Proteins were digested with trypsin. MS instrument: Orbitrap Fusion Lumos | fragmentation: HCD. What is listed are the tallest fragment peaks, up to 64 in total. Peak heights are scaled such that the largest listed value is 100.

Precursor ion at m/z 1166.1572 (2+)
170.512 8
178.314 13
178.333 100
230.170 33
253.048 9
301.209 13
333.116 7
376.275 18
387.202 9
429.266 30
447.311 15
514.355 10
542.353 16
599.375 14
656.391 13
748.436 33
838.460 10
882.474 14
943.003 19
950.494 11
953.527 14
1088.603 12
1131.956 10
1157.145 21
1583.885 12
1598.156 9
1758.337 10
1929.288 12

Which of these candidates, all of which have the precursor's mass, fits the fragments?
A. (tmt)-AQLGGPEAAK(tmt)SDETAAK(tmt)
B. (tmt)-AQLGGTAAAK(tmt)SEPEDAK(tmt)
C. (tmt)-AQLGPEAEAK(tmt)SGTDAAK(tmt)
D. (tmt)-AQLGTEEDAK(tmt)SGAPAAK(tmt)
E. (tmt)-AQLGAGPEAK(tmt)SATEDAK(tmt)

The peptide is (tmt)-AQLGGPEAAK(tmt)SDETAAK(tmt) (A). The b and y ions that match come to 14 for A, 9 for B, 7 for C, 7 for D and 9 for E.

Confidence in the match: confident
Labelled peaks: cleaved tag 230.17; b1 301.21; y1 376.28; b2 429.27; y2 447.31; a3 514.36; b3 542.35; b4 599.38; b5 656.39; y5 748.44; y12 2+ 838.46; b7 882.47; b15 2+ 943.00; y7 950.49; b8 953.53; precursor-H2O 2+ 1157.15; b12 1583.89